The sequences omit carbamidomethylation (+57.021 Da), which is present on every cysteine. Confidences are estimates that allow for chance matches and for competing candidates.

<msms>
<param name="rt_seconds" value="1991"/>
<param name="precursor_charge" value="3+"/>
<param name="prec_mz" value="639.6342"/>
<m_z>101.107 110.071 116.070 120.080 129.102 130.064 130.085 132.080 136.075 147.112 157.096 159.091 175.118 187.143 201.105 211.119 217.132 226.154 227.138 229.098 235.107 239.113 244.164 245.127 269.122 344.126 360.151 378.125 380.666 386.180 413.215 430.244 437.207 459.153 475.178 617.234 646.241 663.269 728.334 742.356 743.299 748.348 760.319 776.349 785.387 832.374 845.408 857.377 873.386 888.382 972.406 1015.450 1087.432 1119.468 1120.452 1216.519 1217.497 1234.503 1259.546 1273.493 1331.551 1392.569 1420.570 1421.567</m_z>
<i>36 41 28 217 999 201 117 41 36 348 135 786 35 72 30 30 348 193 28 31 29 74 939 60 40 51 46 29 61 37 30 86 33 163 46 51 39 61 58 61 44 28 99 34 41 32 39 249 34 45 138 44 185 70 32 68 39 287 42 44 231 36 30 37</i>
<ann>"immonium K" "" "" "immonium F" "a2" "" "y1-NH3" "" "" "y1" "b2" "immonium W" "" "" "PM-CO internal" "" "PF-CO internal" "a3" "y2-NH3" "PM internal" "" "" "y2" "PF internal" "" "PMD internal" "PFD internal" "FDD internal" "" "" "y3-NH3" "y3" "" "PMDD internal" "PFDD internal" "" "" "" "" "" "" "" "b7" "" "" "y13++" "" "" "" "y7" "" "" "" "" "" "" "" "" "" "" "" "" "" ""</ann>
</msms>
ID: GVPFDDERIPMDDWPK
Confidence: probable
Modified residues: none
Mass error: +1.7 ppm
Bond coverage: 7 of 15
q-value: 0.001
Precursor neutral mass: 1915.881 Da

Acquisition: The study's record names Rattus norvegicus and Clonorchis sinensis. Sample conditions: time: adult stage. Peptides were generated by digestion with trypsin. Measured on LTQ Orbitrap Elite.